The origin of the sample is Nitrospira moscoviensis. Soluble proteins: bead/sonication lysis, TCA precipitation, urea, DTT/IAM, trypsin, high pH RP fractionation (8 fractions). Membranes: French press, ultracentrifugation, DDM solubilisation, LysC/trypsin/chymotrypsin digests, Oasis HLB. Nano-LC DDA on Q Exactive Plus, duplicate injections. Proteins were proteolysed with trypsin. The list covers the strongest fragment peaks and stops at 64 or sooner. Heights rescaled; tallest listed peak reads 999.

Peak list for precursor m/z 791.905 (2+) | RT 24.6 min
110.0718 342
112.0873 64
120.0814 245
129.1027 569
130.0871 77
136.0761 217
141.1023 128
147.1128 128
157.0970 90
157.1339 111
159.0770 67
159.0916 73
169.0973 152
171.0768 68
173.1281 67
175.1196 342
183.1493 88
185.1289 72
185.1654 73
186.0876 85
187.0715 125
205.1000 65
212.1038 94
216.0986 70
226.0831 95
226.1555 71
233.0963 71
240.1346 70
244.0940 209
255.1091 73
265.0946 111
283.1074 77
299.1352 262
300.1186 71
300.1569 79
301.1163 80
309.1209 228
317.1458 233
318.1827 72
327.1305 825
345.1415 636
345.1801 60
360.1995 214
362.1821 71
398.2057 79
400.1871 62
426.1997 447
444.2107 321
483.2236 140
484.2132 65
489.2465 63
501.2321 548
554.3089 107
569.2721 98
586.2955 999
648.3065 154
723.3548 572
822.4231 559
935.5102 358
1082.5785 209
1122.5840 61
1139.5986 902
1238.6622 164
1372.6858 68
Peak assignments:
m/z 586.30: y5
m/z 1139.60: y10
m/z 327.13: b3-H2O
m/z 345.14: b3
m/z 723.35: y6
m/z 129.10: int(VG-CO)
m/z 822.42: y7
m/z 501.23: b5
m/z 426.20: b4-H2O
m/z 935.51: y8
m/z 175.12: y1
m/z 110.07: imm(H)
m/z 444.21: b4
m/z 120.08: imm(F)
m/z 317.15: a3
m/z 360.20: y3
m/z 244.09: b2
m/z 1082.58: y9
m/z 1238.66: y11
m/z 648.31: b6
m/z 483.22: b5-H2O
m/z 569.27: y5-NH3
m/z 226.08: b2-H2O
m/z 157.10: int(VG)
m/z 186.09: int(AN)
m/z 318.18: int(GFI)
m/z 216.10: a2
m/z 205.10: int(GF)
m/z 112.09: imm(R-NH3)
m/z 489.25: y4
Sequences that fit:
- [Formyl]-TNTVGFIVHPEANR (0.90)
Mods: formylation on the N-terminus | Elemental formula: C69H107N21O22 | Monoisotopic mass: 1581.7900 Da | Bond coverage: 11 of 13 | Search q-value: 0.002 | Protein match: Large ribosomal subunit protein uL23 (rplW, A0A0K2G9I7) | Residues: 25-38 | Order not fixed by the main ion series: T1-N2, A12-N13